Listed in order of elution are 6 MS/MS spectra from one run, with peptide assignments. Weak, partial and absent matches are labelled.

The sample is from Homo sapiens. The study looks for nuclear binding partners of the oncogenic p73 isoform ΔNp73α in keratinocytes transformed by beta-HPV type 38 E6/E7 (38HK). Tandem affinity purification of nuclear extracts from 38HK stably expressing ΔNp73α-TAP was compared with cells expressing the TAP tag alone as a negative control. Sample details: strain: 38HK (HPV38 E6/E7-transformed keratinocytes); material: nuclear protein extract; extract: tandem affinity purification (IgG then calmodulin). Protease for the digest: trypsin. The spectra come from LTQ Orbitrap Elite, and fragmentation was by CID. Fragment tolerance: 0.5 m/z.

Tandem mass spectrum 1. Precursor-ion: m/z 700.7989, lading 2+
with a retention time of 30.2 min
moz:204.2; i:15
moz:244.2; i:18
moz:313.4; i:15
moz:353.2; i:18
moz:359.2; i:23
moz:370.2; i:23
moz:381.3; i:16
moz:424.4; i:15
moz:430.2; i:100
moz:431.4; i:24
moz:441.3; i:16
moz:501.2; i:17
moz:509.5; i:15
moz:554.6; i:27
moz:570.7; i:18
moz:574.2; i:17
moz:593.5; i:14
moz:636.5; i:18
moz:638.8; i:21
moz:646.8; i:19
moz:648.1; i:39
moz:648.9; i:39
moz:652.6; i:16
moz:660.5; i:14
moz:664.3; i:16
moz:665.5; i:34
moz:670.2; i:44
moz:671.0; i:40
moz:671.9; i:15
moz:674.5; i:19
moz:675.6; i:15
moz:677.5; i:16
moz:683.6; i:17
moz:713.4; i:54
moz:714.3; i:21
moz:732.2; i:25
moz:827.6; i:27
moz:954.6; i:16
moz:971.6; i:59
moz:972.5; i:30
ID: (cam)-DADSQNPDAPEGK (0.70); else another sequence or form (0.30)
Peak assignments:
y2	204.2
y4	430.2
y5	501.2
y7	713.4
y8	827.6
b2	244.2
b3	359.2
b5	574.2
b9	971.6
b6-H2O	670.2
y4 13C	431.4
y7 13C	714.3
b9 13C	972.5

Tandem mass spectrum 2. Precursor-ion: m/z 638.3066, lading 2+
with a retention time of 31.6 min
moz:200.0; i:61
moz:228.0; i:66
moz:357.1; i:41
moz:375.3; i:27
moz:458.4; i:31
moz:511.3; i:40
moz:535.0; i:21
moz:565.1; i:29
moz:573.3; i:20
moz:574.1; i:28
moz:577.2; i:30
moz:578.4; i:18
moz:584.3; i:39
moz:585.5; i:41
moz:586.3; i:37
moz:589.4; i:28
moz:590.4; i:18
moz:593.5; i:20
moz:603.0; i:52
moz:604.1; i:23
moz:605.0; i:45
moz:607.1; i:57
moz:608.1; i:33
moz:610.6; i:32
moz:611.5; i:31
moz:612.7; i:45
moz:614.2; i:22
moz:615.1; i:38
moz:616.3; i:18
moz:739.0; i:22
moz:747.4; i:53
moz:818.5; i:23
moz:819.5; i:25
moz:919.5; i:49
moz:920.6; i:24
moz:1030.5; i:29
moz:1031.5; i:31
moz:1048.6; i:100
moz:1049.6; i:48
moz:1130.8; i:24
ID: (cam)-VAETANEEEVK (0.70); else another sequence or form (0.30)
Peak assignments:
y3	375.3
y6	747.4
y7	818.5
y8	919.5
y9	1048.6
b2	228.0
b3	357.1
b4	458.4
b9	1030.5
b5-H2O	511.3
a2	200.0
y8 13C	920.6
y9 13C	1049.6

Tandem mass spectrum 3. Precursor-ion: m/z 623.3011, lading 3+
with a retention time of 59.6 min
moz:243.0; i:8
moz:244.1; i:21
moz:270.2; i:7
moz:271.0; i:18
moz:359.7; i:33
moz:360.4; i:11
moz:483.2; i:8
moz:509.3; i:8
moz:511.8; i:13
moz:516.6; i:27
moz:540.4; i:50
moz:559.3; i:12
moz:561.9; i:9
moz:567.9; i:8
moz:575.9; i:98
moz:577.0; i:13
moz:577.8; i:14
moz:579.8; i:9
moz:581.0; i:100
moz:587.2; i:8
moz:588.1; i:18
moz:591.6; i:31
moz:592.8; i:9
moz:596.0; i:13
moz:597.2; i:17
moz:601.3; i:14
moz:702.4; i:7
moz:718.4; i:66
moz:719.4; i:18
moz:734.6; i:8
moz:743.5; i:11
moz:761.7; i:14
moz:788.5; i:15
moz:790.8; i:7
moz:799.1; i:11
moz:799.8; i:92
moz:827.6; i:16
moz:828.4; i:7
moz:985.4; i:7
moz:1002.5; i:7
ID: (cam)-NVLGHMQQGGAPSPFDR (0.30); else another sequence or form (0.70)
Peak assignments:
y6	718.4
y6++	359.7
y10++	516.6
y15++	799.8
b2	271.0
b8++	483.2
b9++	511.8
b10++	540.4
b11++	575.9
a2	243.0
y6 13C	719.4

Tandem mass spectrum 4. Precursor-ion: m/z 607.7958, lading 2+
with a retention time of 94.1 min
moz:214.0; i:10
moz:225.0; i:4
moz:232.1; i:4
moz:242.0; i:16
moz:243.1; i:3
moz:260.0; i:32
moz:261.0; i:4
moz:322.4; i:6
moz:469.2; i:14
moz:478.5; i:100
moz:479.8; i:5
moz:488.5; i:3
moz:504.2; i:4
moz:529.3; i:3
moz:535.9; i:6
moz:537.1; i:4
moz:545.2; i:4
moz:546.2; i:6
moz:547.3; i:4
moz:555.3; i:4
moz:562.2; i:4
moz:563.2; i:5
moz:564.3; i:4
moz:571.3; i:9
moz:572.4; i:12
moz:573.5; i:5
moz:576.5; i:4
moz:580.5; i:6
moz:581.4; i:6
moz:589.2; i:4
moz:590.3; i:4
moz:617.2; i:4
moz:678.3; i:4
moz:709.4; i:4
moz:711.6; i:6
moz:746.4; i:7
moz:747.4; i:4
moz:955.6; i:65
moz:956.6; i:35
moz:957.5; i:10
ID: (cam)-SDPFLEFFR (0.65); else SD(cam)PFLEFFR (0.05); else another sequence or form (0.30)
The peaks do not settle the modification site.
Peak assignments, taking the likeliest candidate:
y2	322.4
y3	469.2
y5	711.6
y7	955.6
y7++	478.5
y8++	535.9
b2	260.0
b4	504.2
b5	617.2
b6	746.4
y4-H2O	580.5
y4-NH3	581.4
b2-H2O	242.0
a2	232.1
b6 13C	747.4
y7 13C	956.6

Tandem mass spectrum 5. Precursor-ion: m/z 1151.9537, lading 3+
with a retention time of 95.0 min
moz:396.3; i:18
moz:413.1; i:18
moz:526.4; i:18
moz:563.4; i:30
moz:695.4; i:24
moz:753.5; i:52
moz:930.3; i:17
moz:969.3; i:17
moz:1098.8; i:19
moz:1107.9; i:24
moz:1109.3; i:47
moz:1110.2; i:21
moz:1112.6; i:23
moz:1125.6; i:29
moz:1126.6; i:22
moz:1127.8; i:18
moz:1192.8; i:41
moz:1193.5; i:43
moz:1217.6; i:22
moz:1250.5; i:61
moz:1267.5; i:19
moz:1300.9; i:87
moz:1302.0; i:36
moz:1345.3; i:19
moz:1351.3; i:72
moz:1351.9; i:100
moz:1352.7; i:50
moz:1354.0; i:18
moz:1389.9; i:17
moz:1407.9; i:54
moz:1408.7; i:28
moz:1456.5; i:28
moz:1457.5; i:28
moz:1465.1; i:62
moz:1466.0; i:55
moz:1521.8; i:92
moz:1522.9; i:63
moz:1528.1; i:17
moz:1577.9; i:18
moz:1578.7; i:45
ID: (cam)-NQILNLTTDNANILLQIDNARLAADDFRLK (0.35); else another sequence or form (0.65)
Peak assignments:
y4	563.4
y12	1389.9
y12++	695.4
y16++	930.3
y21++	1192.8
y22++	1250.5
y23++	1300.9
y24++	1351.3
y25++	1407.9
y26++	1465.1
y27++	1521.8
b3	413.1
b4	526.4
b6	753.5
b20++	1125.6
b3-NH3	396.3
b14-NH3	1578.7
y28++ or b14-H2O	1577.9

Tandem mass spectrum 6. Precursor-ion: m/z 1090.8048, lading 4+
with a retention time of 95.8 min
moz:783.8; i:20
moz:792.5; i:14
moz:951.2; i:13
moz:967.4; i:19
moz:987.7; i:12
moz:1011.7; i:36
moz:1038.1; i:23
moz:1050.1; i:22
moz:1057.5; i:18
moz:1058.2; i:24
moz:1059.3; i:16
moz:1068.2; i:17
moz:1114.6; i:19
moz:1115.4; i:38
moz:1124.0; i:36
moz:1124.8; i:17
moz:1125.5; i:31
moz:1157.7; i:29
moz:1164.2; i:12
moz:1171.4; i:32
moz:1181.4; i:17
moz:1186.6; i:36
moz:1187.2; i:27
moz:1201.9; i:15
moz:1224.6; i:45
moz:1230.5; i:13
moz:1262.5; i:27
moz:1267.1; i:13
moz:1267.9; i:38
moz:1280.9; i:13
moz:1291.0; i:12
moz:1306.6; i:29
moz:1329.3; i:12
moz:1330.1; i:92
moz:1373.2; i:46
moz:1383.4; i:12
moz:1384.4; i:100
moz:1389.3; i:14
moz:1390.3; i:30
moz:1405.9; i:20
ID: VLYDAEISQIHQSVTDTNVILSMDNSRN(deam)LDLDSIIAEVK (0.25); else VLYDAEISQIHQSVTDTNVILSMDN(deam)SRNLDLDSIIAEVK (0.20); else VLYDAEISQIHQSVTDTNVILSMDNSRNLDLDSIIAEVK selected as M+1 (0.20); else VLYDAEISQIHQSVTDTN(deam)VILSMDNSRNLDLDSIIAEVK (0.10); else another sequence or form (0.25)
Peak assignments, taking the likeliest candidate:
y9	987.7
y20++	1124.0
y25++	1389.3
y32+++	1186.6
y34+++	1267.1
b14++	792.5
b17++	951.2
b19++	1057.5
b30+++	1125.5
b34+++	1267.9
y22++ or b33+++	1230.5